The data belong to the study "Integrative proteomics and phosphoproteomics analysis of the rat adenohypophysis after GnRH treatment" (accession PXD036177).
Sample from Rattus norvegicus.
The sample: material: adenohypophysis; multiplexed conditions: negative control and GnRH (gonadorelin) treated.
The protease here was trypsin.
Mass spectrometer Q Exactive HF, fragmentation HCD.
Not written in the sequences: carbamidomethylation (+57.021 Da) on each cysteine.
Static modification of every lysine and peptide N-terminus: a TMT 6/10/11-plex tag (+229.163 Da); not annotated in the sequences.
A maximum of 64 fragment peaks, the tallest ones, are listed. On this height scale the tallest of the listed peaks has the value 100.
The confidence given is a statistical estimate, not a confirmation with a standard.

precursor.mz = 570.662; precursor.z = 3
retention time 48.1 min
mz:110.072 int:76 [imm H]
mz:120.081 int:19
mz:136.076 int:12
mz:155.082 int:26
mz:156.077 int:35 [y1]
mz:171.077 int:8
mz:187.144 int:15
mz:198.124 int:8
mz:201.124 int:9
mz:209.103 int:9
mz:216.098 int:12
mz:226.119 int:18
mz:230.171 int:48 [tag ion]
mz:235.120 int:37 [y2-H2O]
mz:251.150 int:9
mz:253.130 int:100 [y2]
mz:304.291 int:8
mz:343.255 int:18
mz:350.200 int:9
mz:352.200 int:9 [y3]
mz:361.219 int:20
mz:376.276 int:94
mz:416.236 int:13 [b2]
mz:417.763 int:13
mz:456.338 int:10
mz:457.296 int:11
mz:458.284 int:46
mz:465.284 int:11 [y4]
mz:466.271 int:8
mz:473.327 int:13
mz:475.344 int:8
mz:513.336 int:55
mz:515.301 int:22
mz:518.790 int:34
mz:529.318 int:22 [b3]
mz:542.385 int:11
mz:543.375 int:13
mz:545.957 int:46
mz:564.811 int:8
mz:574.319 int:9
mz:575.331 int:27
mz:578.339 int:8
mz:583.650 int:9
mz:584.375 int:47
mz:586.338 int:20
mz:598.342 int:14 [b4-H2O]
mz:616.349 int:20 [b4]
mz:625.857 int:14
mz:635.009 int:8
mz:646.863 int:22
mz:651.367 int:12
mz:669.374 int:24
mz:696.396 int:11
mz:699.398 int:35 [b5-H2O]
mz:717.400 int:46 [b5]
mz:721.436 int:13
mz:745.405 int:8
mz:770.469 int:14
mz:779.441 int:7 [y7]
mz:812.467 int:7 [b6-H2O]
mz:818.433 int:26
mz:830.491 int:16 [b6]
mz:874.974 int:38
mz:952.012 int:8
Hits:
- DALSTLTNTVIVPH [firm, 99%]
Chemical formula: C73[13C]4H129N18[15N]O24 | Share of listed intensity explained: 35% | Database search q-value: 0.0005 | Specificity: one end was not made by the enzyme